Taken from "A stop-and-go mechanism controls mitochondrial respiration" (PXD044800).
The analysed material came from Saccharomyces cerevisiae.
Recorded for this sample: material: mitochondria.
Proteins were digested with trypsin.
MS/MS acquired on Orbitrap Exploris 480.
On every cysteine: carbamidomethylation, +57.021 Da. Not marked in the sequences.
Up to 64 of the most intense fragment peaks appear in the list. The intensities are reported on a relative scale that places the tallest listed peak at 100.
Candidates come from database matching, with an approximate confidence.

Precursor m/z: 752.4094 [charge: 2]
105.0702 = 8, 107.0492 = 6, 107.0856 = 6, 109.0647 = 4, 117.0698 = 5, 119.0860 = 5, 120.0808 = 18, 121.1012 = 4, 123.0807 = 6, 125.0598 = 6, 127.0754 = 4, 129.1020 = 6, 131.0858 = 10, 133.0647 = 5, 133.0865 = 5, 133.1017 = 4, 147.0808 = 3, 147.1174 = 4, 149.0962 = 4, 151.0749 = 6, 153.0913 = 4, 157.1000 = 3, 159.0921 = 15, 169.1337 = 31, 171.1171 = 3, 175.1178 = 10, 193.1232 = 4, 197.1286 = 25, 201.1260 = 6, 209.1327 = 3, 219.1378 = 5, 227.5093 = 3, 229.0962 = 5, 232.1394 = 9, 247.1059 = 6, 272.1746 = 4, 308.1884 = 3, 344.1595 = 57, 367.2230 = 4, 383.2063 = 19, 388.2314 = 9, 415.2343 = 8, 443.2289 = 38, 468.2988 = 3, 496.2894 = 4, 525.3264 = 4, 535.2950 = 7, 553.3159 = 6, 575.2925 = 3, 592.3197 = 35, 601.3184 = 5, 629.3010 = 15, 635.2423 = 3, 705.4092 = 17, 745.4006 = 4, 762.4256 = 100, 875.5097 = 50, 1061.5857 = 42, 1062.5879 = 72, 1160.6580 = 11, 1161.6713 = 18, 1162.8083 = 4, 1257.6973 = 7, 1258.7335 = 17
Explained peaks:
ion	m/z
y1	175.1178
y2	232.1394
y4	388.2314
y5	535.2950
y6	592.3197
y7	705.4092
y8	762.4256
y9	875.5097
y10	1061.5857
y11	1160.6580
y12	1257.6973
b2	247.1059
b3	344.1595
b4	443.2289
b5	629.3010
y6-NH3	575.2925
y8-NH3	745.4006
b2-H2O	229.0962
a4	415.2343
internal PV-CO	169.1337
internal PV	197.1286
internal PVW	383.2063
internal PVWL	496.2894
internal PVWLG	553.3159
imm. F	120.0808
imm. W	159.0921
Call: [+27.9949]-AFPVWLGIGFGVGR
Assignment confidence: 0.90
Modified residues: formylation on the N-terminus | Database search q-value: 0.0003 | Source protein: MICOS complex subunit MIC10 (MIC10, Q96VH5) | Protein's organism: Saccharomyces cerevisiae | Neutral mass: 1502.804 Da